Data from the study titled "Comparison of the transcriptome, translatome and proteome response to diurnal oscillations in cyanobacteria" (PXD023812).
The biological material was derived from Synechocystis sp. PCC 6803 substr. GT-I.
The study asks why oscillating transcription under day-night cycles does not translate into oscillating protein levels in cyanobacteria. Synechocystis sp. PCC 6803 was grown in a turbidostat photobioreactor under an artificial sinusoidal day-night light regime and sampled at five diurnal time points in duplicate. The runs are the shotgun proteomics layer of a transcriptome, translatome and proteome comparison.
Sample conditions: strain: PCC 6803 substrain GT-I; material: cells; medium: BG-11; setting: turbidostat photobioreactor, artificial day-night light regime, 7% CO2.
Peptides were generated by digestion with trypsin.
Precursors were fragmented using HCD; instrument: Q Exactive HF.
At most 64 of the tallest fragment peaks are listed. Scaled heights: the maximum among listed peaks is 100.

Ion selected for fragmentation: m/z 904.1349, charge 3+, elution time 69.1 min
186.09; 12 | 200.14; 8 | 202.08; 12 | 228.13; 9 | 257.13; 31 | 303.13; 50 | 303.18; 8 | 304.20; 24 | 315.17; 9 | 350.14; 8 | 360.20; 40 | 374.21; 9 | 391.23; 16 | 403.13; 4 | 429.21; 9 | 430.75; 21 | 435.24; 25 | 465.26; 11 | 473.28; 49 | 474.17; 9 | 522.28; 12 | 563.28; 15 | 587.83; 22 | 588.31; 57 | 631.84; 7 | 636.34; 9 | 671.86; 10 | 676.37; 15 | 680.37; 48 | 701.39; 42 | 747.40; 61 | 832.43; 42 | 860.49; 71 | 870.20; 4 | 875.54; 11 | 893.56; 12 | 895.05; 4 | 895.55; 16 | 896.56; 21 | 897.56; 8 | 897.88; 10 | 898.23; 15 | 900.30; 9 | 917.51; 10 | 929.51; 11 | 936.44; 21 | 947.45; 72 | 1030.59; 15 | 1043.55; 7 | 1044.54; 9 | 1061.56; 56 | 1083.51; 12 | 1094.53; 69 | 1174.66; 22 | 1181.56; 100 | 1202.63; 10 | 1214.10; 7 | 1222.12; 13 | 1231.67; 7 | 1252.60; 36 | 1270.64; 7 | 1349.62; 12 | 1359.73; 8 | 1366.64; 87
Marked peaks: 186.09 -> NA internal; 200.14 -> NI-CO internal; 202.08 -> SN internal; 228.13 -> NI internal; 303.18 -> y(2); 315.17 -> ISN internal; 350.14 -> SFD internal; 360.20 -> y(3); 391.23 -> VPPP internal; 429.21 -> SNIN internal; 473.28 -> y(4); 563.28 -> PPPVGD internal; 588.31 -> y(5); 701.39 -> y(6); 832.43 -> y(7); 917.51 -> b(10); 947.45 -> y(8); 1030.59 -> b(11); 1094.53 -> y(9); 1181.56 -> y(10); 1222.12 -> y(23)^2+; 1231.67 -> b(13); 1252.60 -> y(11); 1270.64 -> y(24)^2+; 1349.62 -> y(12)-NH3; 1366.64 -> y(12)
Interpretation: AVPPPVGDLAISNINASFDMIDLGQR, probability 99%
Modifications: none | Theoretical neutral mass: 2709.3796 Da | Mass error: +1.2 ppm | Matched intensity: 52% | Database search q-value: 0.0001 | Source protein: General secretion pathway protein D (gspD, P74189) | Taxon: Synechocystis sp. | Measured neutral mass: 2709.383 Da